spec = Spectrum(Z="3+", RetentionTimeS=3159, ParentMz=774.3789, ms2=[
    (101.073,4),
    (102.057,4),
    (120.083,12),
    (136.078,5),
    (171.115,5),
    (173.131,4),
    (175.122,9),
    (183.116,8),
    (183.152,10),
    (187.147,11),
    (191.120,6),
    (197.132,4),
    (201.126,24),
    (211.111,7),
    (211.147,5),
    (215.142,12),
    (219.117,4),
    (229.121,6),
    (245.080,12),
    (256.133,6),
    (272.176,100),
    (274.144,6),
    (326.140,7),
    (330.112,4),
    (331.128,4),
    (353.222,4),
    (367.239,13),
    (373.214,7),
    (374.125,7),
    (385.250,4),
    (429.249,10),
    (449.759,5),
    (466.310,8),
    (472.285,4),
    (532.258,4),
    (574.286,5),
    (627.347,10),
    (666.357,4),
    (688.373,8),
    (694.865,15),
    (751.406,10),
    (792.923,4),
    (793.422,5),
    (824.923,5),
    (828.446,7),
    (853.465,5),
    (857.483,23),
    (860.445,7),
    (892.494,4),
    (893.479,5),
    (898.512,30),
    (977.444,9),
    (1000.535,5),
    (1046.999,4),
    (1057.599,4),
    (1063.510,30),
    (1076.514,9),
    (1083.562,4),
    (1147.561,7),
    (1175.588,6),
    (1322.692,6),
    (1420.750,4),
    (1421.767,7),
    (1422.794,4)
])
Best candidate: EVDEEAM(ox)LGAIM(ox)FGHEEIIR
Match confidence: 0.90
Mods: oxidation on M7 and oxidation on M12
Elemental formula: C99H157N25O35S2
Theoretical neutral mass: 2320.0715 Da
Explained intensity: 27%
Cleavages seen: 10 of 19
Protein's organism: Brochothrix thermosphacta
Precursor neutral mass: 2320.115 Da
Assignments: 201.126 = a2, 694.865 = y12^2, 120.083 = imm. F, 751.406 = y13^2, 175.122 = y1, 860.445 = y15^2, 326.140 = b3-18, 828.446 = y15-64^2, 1147.561 = y9, 211.111 = b2-18, 374.125 = DEE internal, 229.121 = b2, 1000.535 = y8, 793.422 = y14-64^2 isotope, 824.923 = y14^2, 853.465 = y7, 574.286 = y9^2, 792.923 = y14-64^2, 1046.999 = y18^2, 102.057 = a1, 666.357 = y11^2

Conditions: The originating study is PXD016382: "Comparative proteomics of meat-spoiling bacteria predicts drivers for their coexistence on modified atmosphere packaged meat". Sample conditions: material: bacterial cells; medium: meat simulation medium; time: exponential growth phase. The enzyme used for digestion was trypsin. The instrument in this experiment was Q Exactive HF-X; ions were fragmented by HCD.